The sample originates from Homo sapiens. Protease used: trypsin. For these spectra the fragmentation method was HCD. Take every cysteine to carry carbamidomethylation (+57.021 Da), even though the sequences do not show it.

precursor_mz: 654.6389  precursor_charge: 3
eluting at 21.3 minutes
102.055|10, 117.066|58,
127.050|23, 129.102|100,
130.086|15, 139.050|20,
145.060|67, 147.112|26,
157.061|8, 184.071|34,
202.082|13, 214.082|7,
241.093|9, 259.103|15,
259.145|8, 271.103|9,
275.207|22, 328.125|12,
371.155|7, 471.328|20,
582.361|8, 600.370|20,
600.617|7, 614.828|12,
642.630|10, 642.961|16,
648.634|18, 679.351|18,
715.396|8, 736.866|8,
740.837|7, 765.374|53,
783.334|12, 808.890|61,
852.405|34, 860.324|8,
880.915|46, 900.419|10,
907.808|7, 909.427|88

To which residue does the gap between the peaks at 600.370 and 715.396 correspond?
A gap of 115.026 fits aspartate (D), residue mass 115.027.

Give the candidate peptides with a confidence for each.
* GSGGSSGDELREDDEPVKK (99%)

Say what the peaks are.
147.112 -> y_1, 275.207 -> y_2, 471.328 -> y_4, 600.370 -> y_5, 715.396 -> y_6, 614.828 -> y_10 2+, 679.351 -> y_11 2+, 736.866 -> y_12 2+, 765.374 -> y_13 2+, 808.890 -> y_14 2+, 852.405 -> y_15 2+, 880.915 -> y_16 2+, 909.427 -> y_17 2+, 145.060 -> b_2, 202.082 -> b_3, 259.103 -> b_4, 129.102 -> y_1-H2O, 130.086 -> y_1-NH3, 582.361 -> y_5-H2O, 900.419 -> y_17-H2O 2+, 127.050 -> b_2-H2O, 184.071 -> b_3-H2O, 241.093 -> b_4-H2O, 328.125 -> b_5-H2O, 117.066 -> a_2, 648.634 -> prec-H2O 3+, 102.055 -> imm E

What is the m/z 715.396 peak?
mz=715.396; ion=y_6; description=the last 6 residues (DEPVKK), charge 1+

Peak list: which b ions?
b2, b3 and b4.

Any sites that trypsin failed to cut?
2 altogether: after R11 and K18.